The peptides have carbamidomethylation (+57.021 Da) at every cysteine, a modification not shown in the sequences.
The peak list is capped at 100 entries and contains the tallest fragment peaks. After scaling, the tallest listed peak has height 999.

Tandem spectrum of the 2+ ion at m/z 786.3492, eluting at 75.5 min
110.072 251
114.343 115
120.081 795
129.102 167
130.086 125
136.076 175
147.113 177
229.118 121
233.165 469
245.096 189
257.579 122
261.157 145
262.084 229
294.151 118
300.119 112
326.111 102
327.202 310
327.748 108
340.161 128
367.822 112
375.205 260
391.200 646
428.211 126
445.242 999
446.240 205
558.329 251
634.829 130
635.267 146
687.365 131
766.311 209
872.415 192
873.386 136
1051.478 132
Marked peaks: imm F (120.081), y1-18 (129.102), y1-17 (130.086), y1 (147.113), a2 (233.165), int. PM[Oxidation] (245.096), b2 (261.157), int. NM[Oxidation] (262.084), y2 (294.151), y3-64 (327.202), b3 (375.205), y3 (391.200), y5 (635.267), y6 (766.311), y8-64 (872.415)
ID: FINM[Oxidation]NGLMEDPM[Oxidation]K (98%)
Elemental formula: C66H106N16O22S3 | Theoretical neutral mass: 1570.6830 Da | Explained intensity: 55% | Cleavages seen: 7 of 12 | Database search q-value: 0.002 | From protein: Nuclear receptor corepressor 1 (Ncor1, Q60974) | Order taken from the database: F1-I2, M4-L7, E9-D10

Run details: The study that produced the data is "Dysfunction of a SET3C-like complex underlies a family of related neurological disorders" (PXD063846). The sample was prepared from Mus musculus. The study asks how neurodevelopmental disorder genes TBLR1, ANKRD11 and SETD5 assemble with the NCoR corepressor into a SET3C-like complex, and whether pathogenic missense mutations disrupt it. Tagged wild-type or mutant baits (TBLR1-mCherry in TBLR1-null Flp-In T-REx 293 cells, EGFP-ANKRD11, EGFP-SETD5) were immunoprecipitated in triplicate transfections and co-purifying proteins were identified by mass spectrometry. Sample details: strain: Flp-In T-REx 293; material: cells; genotype: TBLR1 knockout; treatment: bait: wild-type TBLR1-mCherry. The protease used was trypsin. Fragmentation = HCD.